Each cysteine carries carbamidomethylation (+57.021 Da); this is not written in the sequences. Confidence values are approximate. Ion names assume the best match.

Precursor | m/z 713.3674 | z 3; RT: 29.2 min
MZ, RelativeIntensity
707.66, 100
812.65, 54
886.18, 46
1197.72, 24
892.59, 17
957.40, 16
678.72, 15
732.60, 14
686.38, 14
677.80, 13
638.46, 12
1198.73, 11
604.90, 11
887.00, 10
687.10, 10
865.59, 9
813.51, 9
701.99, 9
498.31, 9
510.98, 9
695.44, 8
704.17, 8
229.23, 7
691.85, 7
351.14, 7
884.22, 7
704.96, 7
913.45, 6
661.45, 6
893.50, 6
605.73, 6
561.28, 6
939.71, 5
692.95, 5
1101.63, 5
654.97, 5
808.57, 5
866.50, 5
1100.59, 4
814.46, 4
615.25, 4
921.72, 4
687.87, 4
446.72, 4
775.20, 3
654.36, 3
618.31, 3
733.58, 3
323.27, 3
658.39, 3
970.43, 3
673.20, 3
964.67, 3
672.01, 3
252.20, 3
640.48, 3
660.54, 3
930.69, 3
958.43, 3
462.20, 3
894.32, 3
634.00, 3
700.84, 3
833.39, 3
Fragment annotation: y8 at 892.59, y9++ +K at 510.98, y11++ +GM at 604.90, y12++ +V at 654.36, y14++ +GV at 732.60, y15++ +C at 812.65, y16++ +F at 886.18, y17++ +A at 921.72, y18++ +A at 957.40, y18+++ at 638.46, b4-NH3 at 351.14, b5-NH3 at 498.31, precursor-H2O+++ at 707.66, y8 isotope at 893.50
Proposed peptides:
  QPAAFCGVVGMKPTYGLVSR (prob. 99%)
Modified residues: only the fixed ones; Theoretical neutral mass: 2137.0813 Da; Precursor error: -0.4 ppm; Taxon: Eubacterium limosum

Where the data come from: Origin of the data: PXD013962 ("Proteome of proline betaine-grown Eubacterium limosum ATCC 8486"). Source organism: Eubacterium limosum. Sample details: strain: ATCC 8486; material: cells; medium: defined medium with 50 mM proline betaine; treatment: growth substrate proline betaine. Proteins were proteolysed with trypsin. The mass spectrometer used for acquisition was Orbitrap Fusion. Expect fragment mass errors of up to 0.5 m/z.